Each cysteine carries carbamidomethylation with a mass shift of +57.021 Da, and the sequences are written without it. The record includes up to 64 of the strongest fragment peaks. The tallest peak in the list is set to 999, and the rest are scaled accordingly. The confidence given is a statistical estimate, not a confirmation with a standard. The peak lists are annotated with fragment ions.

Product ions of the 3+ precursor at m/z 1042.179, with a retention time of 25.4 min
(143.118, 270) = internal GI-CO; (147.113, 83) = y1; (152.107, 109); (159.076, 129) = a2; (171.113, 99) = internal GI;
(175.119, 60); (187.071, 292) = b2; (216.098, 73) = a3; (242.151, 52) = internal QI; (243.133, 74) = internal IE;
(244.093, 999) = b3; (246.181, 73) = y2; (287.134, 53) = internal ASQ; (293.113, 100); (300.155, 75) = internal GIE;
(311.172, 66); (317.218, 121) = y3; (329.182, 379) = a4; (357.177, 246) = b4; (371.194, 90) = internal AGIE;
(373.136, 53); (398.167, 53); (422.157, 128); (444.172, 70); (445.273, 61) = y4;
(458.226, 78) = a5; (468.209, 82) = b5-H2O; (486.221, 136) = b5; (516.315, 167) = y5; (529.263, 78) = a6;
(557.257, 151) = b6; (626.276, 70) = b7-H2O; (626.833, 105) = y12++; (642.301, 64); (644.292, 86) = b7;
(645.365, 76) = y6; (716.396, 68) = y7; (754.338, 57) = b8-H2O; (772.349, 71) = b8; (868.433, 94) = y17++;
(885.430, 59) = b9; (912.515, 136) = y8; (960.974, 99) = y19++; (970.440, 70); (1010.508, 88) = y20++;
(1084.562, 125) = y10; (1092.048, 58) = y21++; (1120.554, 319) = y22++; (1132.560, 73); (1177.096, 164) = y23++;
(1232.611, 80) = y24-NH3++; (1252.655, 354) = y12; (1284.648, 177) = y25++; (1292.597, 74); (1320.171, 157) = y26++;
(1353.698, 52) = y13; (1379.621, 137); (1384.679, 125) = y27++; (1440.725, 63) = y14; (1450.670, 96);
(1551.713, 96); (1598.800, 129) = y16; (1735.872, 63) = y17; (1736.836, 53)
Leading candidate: DAGIEASQIGYVNAHGTSTPAGDK(+68.03)AEAQAVK, 99%
Modified residues: crotonylation on K24
Intensity explained: 84%
Cleavages seen: 25 of 30
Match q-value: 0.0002
Species: Escherichia coli
Stretches of unproven order: D1-A2, N13-A14, G16-T17, P20-A21, G22-D23

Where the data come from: Organism of origin: Escherichia coli. Sample conditions: material: whole-cell protein; genotype: wild type; extract: crotonyl-lysine peptide enrichment. Digestion enzyme: trypsin. Run on Q Exactive, fragmented with HCD.